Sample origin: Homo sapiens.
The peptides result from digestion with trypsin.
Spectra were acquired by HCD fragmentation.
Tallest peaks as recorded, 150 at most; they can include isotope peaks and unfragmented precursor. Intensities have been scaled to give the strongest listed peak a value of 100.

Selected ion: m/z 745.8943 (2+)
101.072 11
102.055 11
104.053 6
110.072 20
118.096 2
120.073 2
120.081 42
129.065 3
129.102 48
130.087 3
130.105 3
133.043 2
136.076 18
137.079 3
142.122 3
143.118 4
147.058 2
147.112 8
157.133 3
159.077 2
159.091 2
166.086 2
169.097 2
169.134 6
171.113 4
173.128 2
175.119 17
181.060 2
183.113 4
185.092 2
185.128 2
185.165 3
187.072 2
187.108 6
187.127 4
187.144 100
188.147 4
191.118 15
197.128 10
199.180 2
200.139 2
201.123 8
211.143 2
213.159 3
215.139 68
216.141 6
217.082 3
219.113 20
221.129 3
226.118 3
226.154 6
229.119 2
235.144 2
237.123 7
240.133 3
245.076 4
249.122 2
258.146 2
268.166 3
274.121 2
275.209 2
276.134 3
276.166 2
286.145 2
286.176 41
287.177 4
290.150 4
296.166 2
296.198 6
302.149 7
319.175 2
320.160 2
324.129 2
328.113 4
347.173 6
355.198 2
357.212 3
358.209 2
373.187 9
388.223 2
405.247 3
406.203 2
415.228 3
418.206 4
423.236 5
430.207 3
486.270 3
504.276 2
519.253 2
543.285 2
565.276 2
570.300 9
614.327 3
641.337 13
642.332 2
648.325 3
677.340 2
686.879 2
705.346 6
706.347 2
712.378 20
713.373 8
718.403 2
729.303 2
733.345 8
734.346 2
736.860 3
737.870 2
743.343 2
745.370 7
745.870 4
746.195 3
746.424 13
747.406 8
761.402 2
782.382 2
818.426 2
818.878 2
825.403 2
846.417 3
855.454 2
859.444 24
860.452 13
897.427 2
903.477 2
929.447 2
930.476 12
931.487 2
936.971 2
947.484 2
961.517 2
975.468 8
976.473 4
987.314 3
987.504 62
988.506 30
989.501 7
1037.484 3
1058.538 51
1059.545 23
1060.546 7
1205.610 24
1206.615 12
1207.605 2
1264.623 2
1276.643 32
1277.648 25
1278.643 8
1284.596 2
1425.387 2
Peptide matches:
#1 TIAFAGAFAAFFTR (prob. 0.99)
Molecular formula: C73H103N17O17; Error: +1.5 ppm; Bond coverage: 12 of 13; Neutral mass: 1489.774 Da
Matched peaks: internal-AG-CO = 101.07, immonium F = 120.08, internal-AG = 129.07, internal-IA-CO = 157.13, y_1 = 175.12, internal-IA = 185.13, a_2 = 187.14, a_2+i = 188.15, internal-AF-CO = 191.12, b_2-H2O = 197.13, b_2 = 215.14, b_2+i = 216.14, internal-AF = 219.11, internal-FT-CO = 221.13, internal-FT = 249.12, b_3-H2O = 268.17, internal-FAG = 276.13, y_2 = 276.17, b_3 = 286.18, b_3+i = 287.18, internal-AFA = 290.15, internal-AFAG = 347.17, y_3-NH3 = 406.20, b_4-H2O = 415.23, y_3 = 423.24, b_5-H2O = 486.27, b_5 = 504.28, b_6-H2O = 543.29, y_4 = 570.30, b_7-H2O = 614.33, y_5 = 641.34, y_6 = 712.38, b_8-H2O = 761.40, y_7 = 859.44, y_7+i = 860.45, b_10-H2O = 903.48, y_8 = 930.48, y_8+i = 931.49, y_9 = 987.50, y_9+i = 988.51, y_9+2i = 989.50, y_10 = 1058.54, y_10+i = 1059.55, y_10+2i = 1060.55, y_11 = 1205.61, y_11+i = 1206.62, y_12 = 1276.64, y_12+i = 1277.65, y_12+2i = 1278.64